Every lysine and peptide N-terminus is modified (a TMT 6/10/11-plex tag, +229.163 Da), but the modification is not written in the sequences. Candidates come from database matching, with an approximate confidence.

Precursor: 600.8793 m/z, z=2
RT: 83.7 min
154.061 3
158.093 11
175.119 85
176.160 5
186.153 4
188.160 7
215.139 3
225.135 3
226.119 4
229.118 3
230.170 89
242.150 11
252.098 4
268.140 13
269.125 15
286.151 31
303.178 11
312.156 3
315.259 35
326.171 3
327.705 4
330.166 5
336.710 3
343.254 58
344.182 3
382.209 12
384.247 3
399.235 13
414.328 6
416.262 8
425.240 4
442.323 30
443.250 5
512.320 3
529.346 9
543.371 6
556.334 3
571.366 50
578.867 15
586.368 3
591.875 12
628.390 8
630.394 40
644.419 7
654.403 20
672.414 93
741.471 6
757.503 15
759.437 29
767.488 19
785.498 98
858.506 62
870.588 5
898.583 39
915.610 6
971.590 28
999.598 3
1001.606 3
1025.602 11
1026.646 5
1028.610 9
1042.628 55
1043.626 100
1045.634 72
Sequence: LVETLLQR
Certainty: 0.99
Competing matches: none in contention
Modifications: only the fixed ones
Error: -0.0 ppm
Backbone bonds with an ion: 7 of 7
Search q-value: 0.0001
From protein: Integrin-linked kinase (Ilk, Q9NHC7)
Location: 49-56
Organism: Drosophila melanogaster
Residues the ladder does not order: none
Identified fragments:
154.061 3 (unknown)
158.093 11 (y1-NH3)
175.119 85 (y1)
176.160 5 (unknown)
186.153 4 (unknown)
188.160 7 (unknown)
215.139 3 (internal TL)
225.135 3 (unknown)
226.119 4 (unknown)
229.118 3 (internal VE)
230.170 89 (tag ion)
242.150 11 (internal LQ)
252.098 4 (unknown)
268.140 13 (unknown)
269.125 15 (unknown)
286.151 31 (y2-NH3)
303.178 11 (y2)
312.156 3 (internal VET-H2O)
315.259 35 (a1)
326.171 3 (internal ETL-H2O)
327.705 4 (unknown)
330.166 5 (internal VET)
336.710 3 (unknown)
343.254 58 (b1)
344.182 3 (internal ETL)
382.209 12 (unknown)
384.247 3 (unknown)
399.235 13 (y3-NH3)
414.328 6 (a2)
416.262 8 (y3)
425.240 4 (unknown)
442.323 30 (b2)
443.250 5 (internal VETL)
512.320 3 (y4-NH3)
529.346 9 (y4)
543.371 6 (a3)
556.334 3 (unknown)
571.366 50 (b3)
578.867 15 (unknown)
586.368 3 (unknown)
591.875 12 (prec-H2O^2)
628.390 8 (unknown)
630.394 40 (y5)
644.419 7 (a4)
654.403 20 (b4-H2O)
672.414 93 (b4)
741.471 6 (unknown)
757.503 15 (a5)
759.437 29 (y6)
767.488 19 (b5-H2O)
785.498 98 (b5)
858.506 62 (y7)
870.588 5 (a6)
898.583 39 (b6)
915.610 6 (unknown)
971.590 28 (unknown)
999.598 3 (unknown)
1001.606 3 (unknown)
1025.602 11 (unknown)
1026.646 5 (b7)
1028.610 9 (unknown)
1042.628 55 (unknown)
1043.626 100 (unknown)
1045.634 72 (unknown)

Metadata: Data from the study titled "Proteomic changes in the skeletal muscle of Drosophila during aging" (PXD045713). The sample was prepared from Drosophila melanogaster. The sample: run type: fraction series; strain: w1118; material: thorax (skeletal muscle), male; mixed conditions: age 1 week and 8 weeks; fraction: 6. Peptides were generated by digestion with trypsin. Instrument: Orbitrap Fusion; fragmentation: HCD.